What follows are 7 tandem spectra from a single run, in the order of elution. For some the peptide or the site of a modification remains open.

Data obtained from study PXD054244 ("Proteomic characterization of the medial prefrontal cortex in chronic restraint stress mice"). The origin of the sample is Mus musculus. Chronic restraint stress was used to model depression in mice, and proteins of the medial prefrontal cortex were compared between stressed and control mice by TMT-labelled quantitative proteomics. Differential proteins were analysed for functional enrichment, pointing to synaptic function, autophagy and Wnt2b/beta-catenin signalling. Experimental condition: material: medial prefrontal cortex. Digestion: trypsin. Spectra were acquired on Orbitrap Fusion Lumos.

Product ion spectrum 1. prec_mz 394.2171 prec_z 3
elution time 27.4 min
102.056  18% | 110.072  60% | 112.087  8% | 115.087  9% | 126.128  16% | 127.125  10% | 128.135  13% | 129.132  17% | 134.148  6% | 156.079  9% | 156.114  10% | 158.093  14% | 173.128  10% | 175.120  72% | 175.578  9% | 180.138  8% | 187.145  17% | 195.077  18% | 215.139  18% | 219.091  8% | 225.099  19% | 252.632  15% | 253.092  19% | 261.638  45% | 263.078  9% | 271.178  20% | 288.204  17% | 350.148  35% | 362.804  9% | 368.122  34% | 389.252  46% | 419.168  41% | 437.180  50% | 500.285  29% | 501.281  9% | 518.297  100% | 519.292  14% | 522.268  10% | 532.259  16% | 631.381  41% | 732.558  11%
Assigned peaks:
y(1) +R	175.120
y(2) +L	288.204
y(3) +T	389.252
y(4) +E	518.297
y(5) +I	631.381
b(3) +PDH	350.148
b(3)++	175.578
b(4) +S	437.180
b(4)++	219.091
y(1)-NH3	158.093
y(2)-NH3	271.178
y(4)-H2O	500.285
b(2)-H2O	195.077
b(4)-H2O	419.168
b(5)-H2O	532.259
internal TL-CO	187.145
internal TL	215.139
internal HS	225.099
internal DH	253.092
E immonium	102.056
H immonium	110.072
R-NH3 immonium	112.087
Assignment: PDHSIIETLR
Estimated probability: 0.99
Mods: none
Backbone bonds with an ion: 7 of 9
Measured neutral mass: 1179.629 Da
Specificity: one end was not made by the enzyme

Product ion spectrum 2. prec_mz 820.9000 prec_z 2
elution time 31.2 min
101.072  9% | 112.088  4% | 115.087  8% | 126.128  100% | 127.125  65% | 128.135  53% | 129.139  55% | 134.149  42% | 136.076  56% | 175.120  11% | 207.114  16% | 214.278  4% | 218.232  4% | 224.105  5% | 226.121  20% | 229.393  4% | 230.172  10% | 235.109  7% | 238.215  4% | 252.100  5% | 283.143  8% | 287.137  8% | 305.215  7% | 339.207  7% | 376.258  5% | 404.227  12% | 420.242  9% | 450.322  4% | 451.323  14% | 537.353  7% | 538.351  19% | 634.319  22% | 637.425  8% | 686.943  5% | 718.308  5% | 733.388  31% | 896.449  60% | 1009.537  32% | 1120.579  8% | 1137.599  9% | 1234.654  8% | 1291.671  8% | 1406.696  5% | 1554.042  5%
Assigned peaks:
y(1) +R	175.120
y(3) +QT	404.227
y(5) +TE	634.319
y(6) +V	733.388
y(7) +Y	896.449
y(8) +L	1009.537
y(9) +Q	1137.599
y(10) +P	1234.654
y(11) +G	1291.671
y(12) +D	1406.696
b(2) +YA	235.109
y(9)-NH3	1120.579
a(2)	207.114
internal GPQ	283.143
internal PQL	339.207
Q immonium	101.072
R-NH3 immonium	112.088
Y immonium	136.076
Assignment: YADGPQLYVTEQTR
Estimated probability: 0.99
Mods: none
Backbone bonds with an ion: 10 of 13
Measured neutral mass: 1639.785 Da

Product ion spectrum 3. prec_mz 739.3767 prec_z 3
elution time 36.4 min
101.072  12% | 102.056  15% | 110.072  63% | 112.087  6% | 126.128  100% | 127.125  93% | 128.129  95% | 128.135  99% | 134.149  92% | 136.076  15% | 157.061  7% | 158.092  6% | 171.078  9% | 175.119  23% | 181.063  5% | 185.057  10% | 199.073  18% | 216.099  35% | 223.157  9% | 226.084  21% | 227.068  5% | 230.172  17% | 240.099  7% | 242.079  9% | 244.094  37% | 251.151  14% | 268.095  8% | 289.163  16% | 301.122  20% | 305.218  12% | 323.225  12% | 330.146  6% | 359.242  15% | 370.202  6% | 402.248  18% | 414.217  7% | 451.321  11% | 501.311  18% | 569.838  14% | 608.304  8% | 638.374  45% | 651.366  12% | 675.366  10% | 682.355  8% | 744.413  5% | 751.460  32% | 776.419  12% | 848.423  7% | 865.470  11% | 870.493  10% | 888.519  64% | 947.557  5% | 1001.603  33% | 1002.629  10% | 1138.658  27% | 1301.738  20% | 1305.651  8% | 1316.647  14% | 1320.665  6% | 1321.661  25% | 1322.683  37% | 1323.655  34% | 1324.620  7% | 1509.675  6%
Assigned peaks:
y(1) +R	175.119
y(3) +GG	289.163
y(4) +L	402.248
y(5) +V	501.311
y(6) +H	638.374
y(7) +L	751.460
y(8) +H	888.519
y(9) +I	1001.603
y(10) +H	1138.658
y(10)++	569.838
y(11) +Y	1301.738
y(11)++	651.366
y(13)++ +SV	744.413
y(16)++ +GGQ	865.470
b(2) +NE	244.094
y(1)-NH3	158.092
b(2)-H2O	226.084
b(2)-NH3	227.068
a(2)	216.099
internal YHI	414.217
Q immonium	101.072
E immonium	102.056
H immonium	110.072
R-NH3 immonium	112.087
Y immonium	136.076
Assignment: NEGADGGQSVYHIHLHVLGGR
Estimated probability: 0.99
Mods: none
Backbone bonds with an ion: 13 of 20
Measured neutral mass: 2215.108 Da
Specificity: one end was not made by the enzyme

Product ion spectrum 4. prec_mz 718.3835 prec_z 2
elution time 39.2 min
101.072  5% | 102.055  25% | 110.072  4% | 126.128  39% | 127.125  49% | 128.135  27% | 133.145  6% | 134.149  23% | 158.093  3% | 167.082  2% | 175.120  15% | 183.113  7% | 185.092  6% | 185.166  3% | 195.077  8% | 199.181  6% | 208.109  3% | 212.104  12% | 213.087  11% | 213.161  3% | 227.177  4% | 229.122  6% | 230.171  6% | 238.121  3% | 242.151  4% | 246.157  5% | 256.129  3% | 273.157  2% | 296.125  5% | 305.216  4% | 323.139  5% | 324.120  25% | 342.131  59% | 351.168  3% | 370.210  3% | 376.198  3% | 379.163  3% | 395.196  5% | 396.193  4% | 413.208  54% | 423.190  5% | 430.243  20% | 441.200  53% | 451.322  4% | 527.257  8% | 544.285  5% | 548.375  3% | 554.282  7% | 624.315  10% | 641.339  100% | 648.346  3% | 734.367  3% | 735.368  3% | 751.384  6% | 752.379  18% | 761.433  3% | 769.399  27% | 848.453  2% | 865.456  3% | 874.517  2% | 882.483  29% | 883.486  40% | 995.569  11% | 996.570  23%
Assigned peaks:
y(1) +R	175.120
y(2) +A	246.157
y(4) +PS	430.243
y(5) +N	544.285
y(6) +P	641.339
y(7) +Q	769.399
y(8) +L	882.483
y(9) +L	995.569
b(2) +Q(-nh3)T	213.087
b(3) +E	342.131
b(4) +V	441.200
b(5) +L	554.282
y(1)-NH3	158.093
y(5)-NH3	527.257
y(6)-NH3	624.315
y(7)-H2O	751.384
y(7)-NH3	752.379
y(7)-H2O++	376.198
y(8)-NH3	865.456
b(2)-H2O	195.077
b(3)-H2O	324.120
b(4)-H2O	423.190
a(2)	185.092
internal VL-CO	185.166
internal LL-CO	199.181
internal PN	212.104
internal VL	213.161
internal LL	227.177
internal PSA-H2O	238.121
internal LQ	242.151
internal PSA	256.129
Q immonium	101.072
E immonium	102.055
Assignment: Q(-nh3)TEVLLQPNPSAR
Estimated probability: 0.70
Measured neutral mass: 1434.752 Da

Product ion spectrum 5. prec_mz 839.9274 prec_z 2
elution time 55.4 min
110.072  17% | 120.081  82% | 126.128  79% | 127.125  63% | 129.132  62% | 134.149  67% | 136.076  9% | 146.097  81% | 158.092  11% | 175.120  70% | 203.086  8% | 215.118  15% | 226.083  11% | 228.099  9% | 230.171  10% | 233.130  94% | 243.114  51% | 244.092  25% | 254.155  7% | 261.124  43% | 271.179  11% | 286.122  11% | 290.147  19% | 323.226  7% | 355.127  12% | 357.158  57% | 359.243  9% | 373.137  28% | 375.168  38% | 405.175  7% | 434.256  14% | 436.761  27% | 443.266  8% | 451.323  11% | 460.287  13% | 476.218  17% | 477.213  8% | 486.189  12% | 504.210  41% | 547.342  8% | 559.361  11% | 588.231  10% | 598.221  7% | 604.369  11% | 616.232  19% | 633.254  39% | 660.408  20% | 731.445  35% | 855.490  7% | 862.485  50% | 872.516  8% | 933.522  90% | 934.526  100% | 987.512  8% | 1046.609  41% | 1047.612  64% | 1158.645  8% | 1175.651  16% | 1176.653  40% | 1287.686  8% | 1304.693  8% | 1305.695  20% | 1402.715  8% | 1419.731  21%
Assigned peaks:
y(1) +R	175.120
y(3) +AL	359.243
y(4) +T	460.287
y(5) +V	559.361
y(6) +T	660.408
y(7) +A	731.445
y(8) +M	862.485
y(9) +A	933.522
y(10) +I	1046.609
y(11) +E	1175.651
y(12) +E	1304.693
b(2) +(+26)-FS	261.124
b(3) +N	375.168
b(4) +E	504.210
b(5) +E	633.254
y(1)-NH3	158.092
y(2)-NH3	271.179
y(4)-NH3	443.266
b(2)-H2O	243.114
b(3)-H2O	357.158
b(5)-NH3	616.232
a(1)	146.097
a(2)	233.130
a(4)	476.218
internal AM	203.086
internal NE-H2O	226.083
internal NE	244.092
internal NEE-H2O	355.127
internal NEE	373.137
F immonium	120.081
y(9) iso1	934.526
Assignment: (+26)-FSNEEIAMATVTALR
Estimated probability: 0.90
Mods: an acetaldehyde adduct on the N-terminus
Backbone bonds with an ion: 12 of 14
Measured neutral mass: 1677.840 Da

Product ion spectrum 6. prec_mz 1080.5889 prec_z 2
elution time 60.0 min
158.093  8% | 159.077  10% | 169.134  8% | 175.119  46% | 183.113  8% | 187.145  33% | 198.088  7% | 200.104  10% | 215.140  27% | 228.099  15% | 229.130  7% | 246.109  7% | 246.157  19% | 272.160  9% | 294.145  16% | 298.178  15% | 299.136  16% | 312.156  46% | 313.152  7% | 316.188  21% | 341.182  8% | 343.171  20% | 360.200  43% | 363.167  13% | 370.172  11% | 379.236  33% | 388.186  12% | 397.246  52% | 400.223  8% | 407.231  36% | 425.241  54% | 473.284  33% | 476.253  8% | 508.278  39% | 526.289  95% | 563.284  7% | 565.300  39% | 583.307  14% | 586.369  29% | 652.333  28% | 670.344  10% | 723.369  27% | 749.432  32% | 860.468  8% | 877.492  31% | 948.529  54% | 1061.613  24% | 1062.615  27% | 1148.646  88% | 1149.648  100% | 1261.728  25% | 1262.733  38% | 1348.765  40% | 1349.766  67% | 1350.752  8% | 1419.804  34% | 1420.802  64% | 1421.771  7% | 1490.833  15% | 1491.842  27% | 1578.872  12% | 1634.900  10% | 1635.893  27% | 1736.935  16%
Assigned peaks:
y(1) +R	175.119
y(2) +A	246.157
y(3) +N	360.200
y(4) +I	473.284
y(5) +L	586.369
y(6) +Y	749.432
y(7) +Q	877.492
y(8) +A	948.529
y(9) +L	1061.613
y(10) +S	1148.646
y(11) +I	1261.728
y(12) +S	1348.765
y(13) +A	1419.804
y(14) +A	1490.833
y(16) +GS	1634.900
b(3) +Q(-nh3)VT	312.156
b(4) +I	425.241
b(5) +T	526.289
b(6) +G	583.307
b(7) +S	670.344
y(1)-NH3	158.093
y(2)-NH3	229.130
y(3)-NH3	343.171
y(7)-NH3	860.468
b(3)-H2O	294.145
b(4)-H2O	407.231
b(5)-H2O	508.278
b(6)-H2O	565.300
b(7)-H2O	652.333
b(8)-H2O	723.369
a(2)	183.113
a(4)	397.246
internal TG	159.077
internal TI-CO	187.145
internal AQ	200.104
internal TI	215.140
internal TGS-H2O	228.099
internal TGS	246.109
internal ITG	272.160
internal TIT-H2O	298.178
internal TIT	316.188
internal AQY	363.167
internal SLAQ	400.223
internal LAQY	476.253
y(9) iso1	1062.615
y(10) iso1	1149.648
y(11) iso1	1262.733
Assignment: Q(-nh3)VTITGSAASISLAQYLINAR
Estimated probability: 0.70
Measured neutral mass: 2159.163 Da

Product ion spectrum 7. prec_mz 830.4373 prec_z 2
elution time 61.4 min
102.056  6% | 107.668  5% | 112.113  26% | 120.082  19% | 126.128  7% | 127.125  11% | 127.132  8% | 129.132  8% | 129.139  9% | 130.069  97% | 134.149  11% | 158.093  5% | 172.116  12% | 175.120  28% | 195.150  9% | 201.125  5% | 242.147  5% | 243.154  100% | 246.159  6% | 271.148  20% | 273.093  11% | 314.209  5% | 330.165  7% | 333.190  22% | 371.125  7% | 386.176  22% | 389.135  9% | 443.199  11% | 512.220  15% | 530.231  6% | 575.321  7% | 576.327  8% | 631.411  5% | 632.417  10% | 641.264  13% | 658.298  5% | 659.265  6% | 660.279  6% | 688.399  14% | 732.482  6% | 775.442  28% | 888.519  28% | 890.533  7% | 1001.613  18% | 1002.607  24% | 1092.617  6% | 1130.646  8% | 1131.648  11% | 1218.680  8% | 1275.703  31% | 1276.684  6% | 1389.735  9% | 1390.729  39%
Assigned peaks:
y(1) +R	175.120
y(2) +A	246.159
y(3) +S	333.190
y(5) +LE	575.321
y(6) +L	688.399
y(7) +S	775.442
y(8) +L	888.519
y(9) +I	1001.613
y(10) +E	1130.646
y(13) +DGS	1389.735
b(2) +(+26)-LM	271.148
b(3) +D	386.176
b(4) +G	443.199
b(5) +S	530.231
b(6) +E	659.265
y(1)-NH3	158.093
b(5)-H2O	512.220
b(6)-H2O	641.264
a(1)	112.113
a(2)	243.154
internal LS	201.125
internal ILS	314.209
internal SEI	330.165
internal DGSE	389.135
E immonium	102.056
Assignment: (+26)-LMDGSEILSLLESAR
Estimated probability: 0.85
Mods: an acetaldehyde adduct on the N-terminus
Backbone bonds with an ion: 12 of 14
Measured neutral mass: 1658.860 Da